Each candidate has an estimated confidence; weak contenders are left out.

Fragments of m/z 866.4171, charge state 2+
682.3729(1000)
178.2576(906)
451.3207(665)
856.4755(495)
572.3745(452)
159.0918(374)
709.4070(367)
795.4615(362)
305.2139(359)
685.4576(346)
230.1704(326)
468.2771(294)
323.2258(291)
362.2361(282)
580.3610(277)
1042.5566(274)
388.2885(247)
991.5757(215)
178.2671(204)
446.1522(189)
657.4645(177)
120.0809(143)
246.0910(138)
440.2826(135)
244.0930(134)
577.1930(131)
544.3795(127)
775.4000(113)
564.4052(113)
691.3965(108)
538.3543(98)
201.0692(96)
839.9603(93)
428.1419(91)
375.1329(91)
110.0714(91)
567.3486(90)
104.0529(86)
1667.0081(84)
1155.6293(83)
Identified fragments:
  104.0529 imm. M
  120.0809 imm. F
  159.0918 imm. W
  246.0910 b2
  305.2139 tag ion
  375.1329 b3
  446.1522 internal NESD
  451.3207 y1
  577.1930 b5
  580.3610 y2
  691.3965 y3-H2O
  709.4070 y3
  856.4755 y4
  1042.5566 y5
  1155.6293 y6
Candidates:
1) MNESDIWFEEK[TMTpro] 0.99
Molecular formula: C71[13C]7H115N15[15N]2O25S | Precursor error: +2.9 ppm | Backbone bonds with an ion: 8 of 10 | Observed mass: 1730.820 Da

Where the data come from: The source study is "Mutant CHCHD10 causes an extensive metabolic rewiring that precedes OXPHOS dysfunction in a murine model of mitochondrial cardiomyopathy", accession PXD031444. organism=Mus musculus. Sample details: material: heart. The digest was prepared with trypsin. Peptides were fragmented with HCD and the spectra were recorded on Orbitrap Fusion Lumos.